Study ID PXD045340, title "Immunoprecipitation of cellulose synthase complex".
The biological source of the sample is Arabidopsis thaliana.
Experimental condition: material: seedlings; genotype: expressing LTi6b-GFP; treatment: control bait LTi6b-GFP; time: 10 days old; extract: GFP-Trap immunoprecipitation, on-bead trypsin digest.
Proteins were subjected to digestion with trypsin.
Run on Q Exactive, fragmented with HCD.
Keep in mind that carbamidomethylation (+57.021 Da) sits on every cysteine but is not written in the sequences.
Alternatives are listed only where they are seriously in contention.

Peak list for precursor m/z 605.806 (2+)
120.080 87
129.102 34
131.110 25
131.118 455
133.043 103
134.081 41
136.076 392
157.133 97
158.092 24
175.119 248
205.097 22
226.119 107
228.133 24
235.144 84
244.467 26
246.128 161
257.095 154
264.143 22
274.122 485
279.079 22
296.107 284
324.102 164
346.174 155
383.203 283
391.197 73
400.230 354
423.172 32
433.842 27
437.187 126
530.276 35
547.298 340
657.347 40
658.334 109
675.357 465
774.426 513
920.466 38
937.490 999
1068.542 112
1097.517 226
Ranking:
1. ICYVQFPQR (confidence 0.75)
2. LCYVQFPQR (confidence 0.25)
These differ only by I and L, which have the same mass.
Assignments under the best match:
ion	m/z
y1+ +R	175.119
y3+ +PQ	400.230
y4+ +F	547.298
y5+ +Q	675.357
y6+ +V	774.426
y7+ +Y	937.490
y8+ +C	1097.517
b2+ +IC	274.122
b3+ +Y	437.187
y1-NH3+	158.092
y3-NH3+	383.203
y4-NH3+	530.276
y5-NH3+	658.334
y7-NH3+	920.466
a2+	246.128
int(PQ)	226.119
int(VQ)	228.133
int(CY-CO)	296.107
int(CY)	324.102
int(YVQ)	391.197
int(CYV)	423.172
immonium F	120.080
immonium C(cam)	133.043
immonium Y	136.076